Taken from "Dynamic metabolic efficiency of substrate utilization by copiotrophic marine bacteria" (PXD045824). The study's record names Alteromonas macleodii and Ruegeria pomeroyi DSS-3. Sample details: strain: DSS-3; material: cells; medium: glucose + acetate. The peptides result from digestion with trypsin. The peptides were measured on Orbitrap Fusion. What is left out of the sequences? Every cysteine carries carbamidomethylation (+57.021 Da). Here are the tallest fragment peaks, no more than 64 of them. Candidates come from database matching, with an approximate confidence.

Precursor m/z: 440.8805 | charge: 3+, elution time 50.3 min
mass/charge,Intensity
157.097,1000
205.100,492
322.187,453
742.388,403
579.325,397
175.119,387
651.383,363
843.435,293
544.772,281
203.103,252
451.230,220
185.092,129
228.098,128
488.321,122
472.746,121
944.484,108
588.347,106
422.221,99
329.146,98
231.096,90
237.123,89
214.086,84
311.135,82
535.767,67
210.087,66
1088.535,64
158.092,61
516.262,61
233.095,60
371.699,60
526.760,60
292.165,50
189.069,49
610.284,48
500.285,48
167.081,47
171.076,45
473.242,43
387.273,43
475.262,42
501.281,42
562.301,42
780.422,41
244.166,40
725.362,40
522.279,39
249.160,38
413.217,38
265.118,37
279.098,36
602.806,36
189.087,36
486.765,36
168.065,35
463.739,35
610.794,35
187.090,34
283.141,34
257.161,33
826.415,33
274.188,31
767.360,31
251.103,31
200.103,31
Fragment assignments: 158.092 is y1-NH3, 171.076 is int. ST-H2O, 175.119 is y1, 185.092 is int. TT-H2O, 189.069 is int. MG, 189.087 is int. ST, 203.103 is int. TT, 205.100 is a2, 233.095 is b2, 237.123 is int. TY-CO, 265.118 is int. TY, 292.165 is int. YK, 322.187 is y2, 371.699 is y5(2+), 413.217 is y6-H2O(2+), 422.221 is y6(2+), 451.230 is y3, 463.739 is y7-H2O(2+), 472.746 is y7(2+), 516.262 is y8(2+), 535.767 is y9-H2O(2+), 544.772 is y9(2+), 562.301 is y4-NH3, 579.325 is y4, 725.362 is y5-NH3, 742.388 is y5, 826.415 is y6-NH3, 843.435 is y6, 944.484 is y7, 1088.535 is y9
Suggested sequence: TMGSTTYKEFR (99%)
Modified residues: none | Elemental formula: C57H89N15O19S | Cleavages seen: 9 of 10 | Protein: ATP-dependent Clp protease, ATP-binding subunit ClpA (clpA, Q5LNN4) | Residues: 330-340 | Species: Ruegeria pomeroyi | Neutral mass: 1319.620 Da | Order taken from the database: T1-M2